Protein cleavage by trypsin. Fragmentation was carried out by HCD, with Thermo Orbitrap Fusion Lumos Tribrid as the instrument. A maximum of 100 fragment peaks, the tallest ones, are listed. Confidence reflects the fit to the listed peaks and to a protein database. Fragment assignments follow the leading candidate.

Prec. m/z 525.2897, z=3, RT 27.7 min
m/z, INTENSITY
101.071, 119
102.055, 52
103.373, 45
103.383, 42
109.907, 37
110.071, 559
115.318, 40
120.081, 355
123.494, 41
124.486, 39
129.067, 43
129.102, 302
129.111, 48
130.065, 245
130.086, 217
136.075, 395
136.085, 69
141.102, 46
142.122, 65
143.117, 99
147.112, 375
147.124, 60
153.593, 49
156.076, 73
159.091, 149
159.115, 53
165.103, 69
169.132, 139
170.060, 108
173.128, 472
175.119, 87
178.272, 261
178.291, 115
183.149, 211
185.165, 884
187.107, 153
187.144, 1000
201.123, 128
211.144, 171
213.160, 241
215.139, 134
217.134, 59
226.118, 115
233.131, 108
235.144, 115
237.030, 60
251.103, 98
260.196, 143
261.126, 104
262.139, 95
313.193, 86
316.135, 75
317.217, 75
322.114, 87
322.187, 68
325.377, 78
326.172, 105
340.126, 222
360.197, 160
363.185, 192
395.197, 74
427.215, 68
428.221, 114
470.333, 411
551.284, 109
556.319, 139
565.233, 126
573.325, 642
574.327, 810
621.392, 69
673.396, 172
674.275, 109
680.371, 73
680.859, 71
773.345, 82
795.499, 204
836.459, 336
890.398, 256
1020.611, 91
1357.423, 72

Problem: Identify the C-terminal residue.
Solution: That is lysine (K).

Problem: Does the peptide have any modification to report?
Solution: No, none.

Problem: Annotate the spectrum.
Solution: [(147.112, "y1"), (260.196, "y2"), (187.144, "y3(2+)"), (470.333, "y4"), (795.499, "y7"), (1020.611, "y9"), (680.371, "y12(2+)"), (215.139, "b2"), (129.102, "y1-18"), (130.086, "y1-17"), (322.114, "internal SDH-18"), (326.172, "internal PID"), (340.126, "internal SDH"), (551.284, "internal PQPID"), (101.071, "immonium Q"), (110.071, "immonium H")]

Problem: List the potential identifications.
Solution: TISDHPQPIDPLLK, probability 0.99